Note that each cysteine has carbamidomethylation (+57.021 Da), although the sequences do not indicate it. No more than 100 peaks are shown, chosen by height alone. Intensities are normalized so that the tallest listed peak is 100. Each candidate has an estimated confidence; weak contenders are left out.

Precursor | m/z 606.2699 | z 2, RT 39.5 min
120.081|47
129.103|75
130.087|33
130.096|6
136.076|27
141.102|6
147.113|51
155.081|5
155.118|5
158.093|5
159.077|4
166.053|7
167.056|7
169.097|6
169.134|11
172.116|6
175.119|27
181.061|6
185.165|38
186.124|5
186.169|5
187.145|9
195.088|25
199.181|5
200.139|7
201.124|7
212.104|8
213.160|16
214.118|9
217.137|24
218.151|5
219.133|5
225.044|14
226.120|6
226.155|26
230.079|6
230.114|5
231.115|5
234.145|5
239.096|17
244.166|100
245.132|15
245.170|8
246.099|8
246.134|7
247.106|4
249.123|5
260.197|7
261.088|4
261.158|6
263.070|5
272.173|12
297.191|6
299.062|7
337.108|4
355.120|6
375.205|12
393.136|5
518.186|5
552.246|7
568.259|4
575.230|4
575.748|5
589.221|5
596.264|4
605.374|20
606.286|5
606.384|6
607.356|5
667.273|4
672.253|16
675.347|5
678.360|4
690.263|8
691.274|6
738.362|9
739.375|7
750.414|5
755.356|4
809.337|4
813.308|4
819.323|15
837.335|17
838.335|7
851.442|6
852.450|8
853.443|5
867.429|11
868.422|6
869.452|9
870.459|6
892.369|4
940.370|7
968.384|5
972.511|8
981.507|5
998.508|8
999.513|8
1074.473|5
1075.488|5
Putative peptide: HGCYATFMPK
Probability correct: 99%
Mods: only the fixed ones
Mass error: -0.9 ppm
Matched intensity: 46%
Backbone bonds with an ion: 9 of 9
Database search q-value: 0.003
Observed mass: 1210.525 Da
Stretches of unproven order: none
Assigned peaks:
y1 147.11
y2 244.17
y3 375.21
y9 1074.47
b2 195.09
b3 355.12
b4 518.19
b5 589.22
b6 690.26
b7 837.34
b8 968.38
y1-H2O 129.10
y1-NH3 130.09
y2-H2O 226.16
b3-H2O 337.11
b6-H2O 672.25
b7-H2O 819.32
a7 809.34
imm. F 120.08
imm. Y 136.08
y2 isotope 245.17
b7 isotope 838.34

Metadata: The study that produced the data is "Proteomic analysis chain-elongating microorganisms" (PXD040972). Conditions of this sample: organism: Clostridium kluyveri-dominated enrichment culture; material: cell pellet; medium: mineral medium. Proteolytic enzyme: trypsin. Spectra were recorded on Q Exactive using HCD fragmentation.